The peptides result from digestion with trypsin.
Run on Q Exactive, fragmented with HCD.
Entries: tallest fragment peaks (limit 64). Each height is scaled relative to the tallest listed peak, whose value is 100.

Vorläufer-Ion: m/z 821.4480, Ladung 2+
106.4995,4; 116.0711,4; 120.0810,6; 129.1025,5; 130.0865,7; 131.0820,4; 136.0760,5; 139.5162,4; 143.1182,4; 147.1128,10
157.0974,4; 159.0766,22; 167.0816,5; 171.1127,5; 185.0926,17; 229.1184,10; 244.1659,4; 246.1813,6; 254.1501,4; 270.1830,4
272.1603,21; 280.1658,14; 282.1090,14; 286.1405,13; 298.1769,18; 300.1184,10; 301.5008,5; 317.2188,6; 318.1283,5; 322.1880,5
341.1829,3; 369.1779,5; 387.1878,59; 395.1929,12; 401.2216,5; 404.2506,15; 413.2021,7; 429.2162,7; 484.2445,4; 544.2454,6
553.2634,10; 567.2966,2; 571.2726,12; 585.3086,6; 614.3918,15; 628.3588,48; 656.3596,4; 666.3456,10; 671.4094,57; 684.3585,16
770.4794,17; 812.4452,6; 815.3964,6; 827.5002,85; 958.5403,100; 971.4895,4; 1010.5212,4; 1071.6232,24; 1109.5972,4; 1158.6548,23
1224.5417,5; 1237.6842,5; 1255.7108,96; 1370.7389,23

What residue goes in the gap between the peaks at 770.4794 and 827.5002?
A difference of 57.0208 is observed; it matches glycine (G), residue mass 57.0215.

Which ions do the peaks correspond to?
147.1128 is y1 +K, 246.1813 is y2 +V, 317.2188 is y3 +A, 404.2506 is y4 +S, 614.3918 is y6 +PI, 671.4094 is y7 +G, 770.4794 is y8 +V, 827.5002 is y9 +G, 958.5403 is y10 +M, 1071.6232 is y11 +I, 1158.6548 is y12 +S, 1255.7108 is y13 +P, 628.3588 is y13++, 1370.7389 is y14 +D, 159.0766 is b2 +TG, 272.1603 is b3 +I, 387.1878 is b4 +D, 484.2445 is b5 +P, 571.2726 is b6 +S, 684.3585 is b7 +I, 815.3964 is b8 +M, 971.4895 is b10 +GV, 129.1025 is y1-H2O, 130.0865 is y1-NH3, 254.1501 is b3-H2O, 369.1779 is b4-H2O, 553.2634 is b6-H2O, 666.3456 is b7-H2O, 131.0820 is a2, 244.1659 is a3, 656.3596 is a7, 812.4452 is p-H2O++, 143.1182 is int. GI-CO, 157.0974 is int. GV, 167.0816 is int. PS-H2O, 171.1127 is int. GI, 185.0926 is int. PS, 229.1184 is int. ID, 280.1658 is int. PSI-H2O, 282.1090 is int. DPS-H2O, 286.1405 is int. GID, 298.1769 is int. PSI, 300.1184 is int. DPS, 401.2216 is int. IMGV, 413.2021 is int. IDPS, 429.2162 is int. PSIM, 585.3086 is int. PSIMGV

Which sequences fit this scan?
TGIDPSIMGVGPISAVK, 99%

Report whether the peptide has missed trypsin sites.
It has none.

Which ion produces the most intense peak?
m/z 958.5403, ion y10, the last 10 residues (MGVGPISAVK), charge 1+.

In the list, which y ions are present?
y1, y2, y3, y4, y6, y7, y8, y9, y10, y11, y12, y13 and y14.

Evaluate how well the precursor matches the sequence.
Theoretical m/z 821.4476; mass error +0.4 ppm.